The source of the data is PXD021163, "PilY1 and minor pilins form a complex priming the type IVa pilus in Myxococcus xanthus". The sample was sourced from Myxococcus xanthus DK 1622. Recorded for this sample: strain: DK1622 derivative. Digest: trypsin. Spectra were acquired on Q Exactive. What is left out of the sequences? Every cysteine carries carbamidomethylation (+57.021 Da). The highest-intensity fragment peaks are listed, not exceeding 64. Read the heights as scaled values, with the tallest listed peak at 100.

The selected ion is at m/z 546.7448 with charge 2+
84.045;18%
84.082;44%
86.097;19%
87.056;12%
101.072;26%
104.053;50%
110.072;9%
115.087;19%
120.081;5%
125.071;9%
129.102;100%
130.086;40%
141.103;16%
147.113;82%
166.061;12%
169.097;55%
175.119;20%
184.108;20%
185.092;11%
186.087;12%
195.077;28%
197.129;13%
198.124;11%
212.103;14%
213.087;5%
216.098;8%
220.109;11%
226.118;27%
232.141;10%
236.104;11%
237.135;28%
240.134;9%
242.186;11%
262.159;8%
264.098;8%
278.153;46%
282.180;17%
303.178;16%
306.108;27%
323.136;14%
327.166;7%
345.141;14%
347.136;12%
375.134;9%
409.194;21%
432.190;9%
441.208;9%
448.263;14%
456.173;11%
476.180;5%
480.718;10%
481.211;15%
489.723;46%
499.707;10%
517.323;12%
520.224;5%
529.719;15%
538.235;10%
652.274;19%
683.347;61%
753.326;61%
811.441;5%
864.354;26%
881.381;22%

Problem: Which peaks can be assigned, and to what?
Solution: {"y1 +K": 147.11, "y2 +M": 278.15, "y3 +M": 409.19, "y4 +E": 538.24, "y5 +N": 652.27, "y6 +T": 753.33, "y7 +Q": 881.38, "y8++ +P": 489.72, "b2 +NP": 212.10, "b4 +QT": 441.21, "y1-H2O": 129.10, "y1-NH3": 130.09, "y4-H2O": 520.22, "y7-NH3": 864.35, "y7-H2O++": 432.19, "y8-H2O++": 480.72, "y8-NH3++": 481.21, "b2-NH3": 195.08, "b3-NH3": 323.14, "a1": 87.06, "a2": 184.11, "internal PQ-CO": 198.12, "internal TN": 216.10, "internal PQ": 226.12, "internal PQT": 327.17, "internal TNE": 345.14, "internal NEM": 375.13, "internal TNEM": 476.18, "imm. E-H2O": 84.05, "imm. K-NH3": 84.08, "imm. Q": 101.07, "imm. M": 104.05}

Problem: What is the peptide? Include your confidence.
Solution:
#1 NPQTNEMMK (99%)

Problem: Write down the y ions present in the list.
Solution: y1, y2, y3, y4, y5, y6, y7 and y8.

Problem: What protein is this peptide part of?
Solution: DNA-binding protein HU (hup, Q1DCD2), residues 62 to 70.

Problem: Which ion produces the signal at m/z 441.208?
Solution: The ion observed at m/z 441.208 is b4. It represents the first 4 residues (NPQT), charge 1+.